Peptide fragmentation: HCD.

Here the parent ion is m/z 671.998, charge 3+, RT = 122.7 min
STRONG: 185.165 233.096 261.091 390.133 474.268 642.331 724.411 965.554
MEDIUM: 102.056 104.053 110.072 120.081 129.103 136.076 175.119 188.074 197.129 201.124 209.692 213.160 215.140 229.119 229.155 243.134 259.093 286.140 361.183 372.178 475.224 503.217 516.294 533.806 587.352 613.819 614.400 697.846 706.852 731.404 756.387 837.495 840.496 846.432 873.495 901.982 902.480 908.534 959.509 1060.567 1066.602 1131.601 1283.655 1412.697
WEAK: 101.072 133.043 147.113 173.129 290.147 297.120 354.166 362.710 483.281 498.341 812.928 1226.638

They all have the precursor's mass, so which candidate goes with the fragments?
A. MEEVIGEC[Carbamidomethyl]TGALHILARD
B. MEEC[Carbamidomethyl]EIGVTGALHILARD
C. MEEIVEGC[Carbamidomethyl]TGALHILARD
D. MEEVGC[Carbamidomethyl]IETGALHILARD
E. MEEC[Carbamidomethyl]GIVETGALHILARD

Select C (MEEIVEGC[Carbamidomethyl]TGALHILARD). The b and y ion matches total 19 for A, 15 for B, 23 for C, 15 for D and 15 for E.

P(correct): 99%
Interpreted peaks:
| m/z | ion |
|---|---|
| 261.091 | b2 |
| 390.133 | b3 |
| 233.096 | a2 |
| 724.411 | y6 |
| 965.554 | y9 |
| 185.165 | int(IV-CO) |
| 642.331 | y12(2+) |
| 474.268 | y4 |
| 706.852 | y13(2+) |
| 1066.602 | y10 |
| 756.387 | y14(2+) |
| 587.352 | y5 |
| 1283.655 | y12 |
| 213.160 | int(IV) |
| 104.053 | M immonium |
| 837.495 | y7 |
| 215.140 | int(EI-CO) |
| 243.134 | int(EI) |
| 697.846 | y13-H2O(2+) |
| 259.093 | int(EE) |
| 1412.697 | y13 |
| 361.183 | y3 |
| 229.119 | int(VE) |
| 201.124 | int(VE-CO) |
| 503.217 | b4 |
| 110.072 | H immonium |
| 102.056 | E immonium |
| 908.534 | y8 |
| 475.224 | a4 |
| 613.819 | y11(2+) |
| 286.140 | int(VEG) |
| 372.178 | int(EEI) |
| 533.806 | y10(2+) |
| 812.928 | y15(2+) |
| 1226.638 | y11 |
| 354.166 | int(EEI-H2O) |
| 362.710 | y6(2+) |
| 290.147 | y2 |
| 483.281 | y9(2+) |
| 133.043 | C(cam) immonium |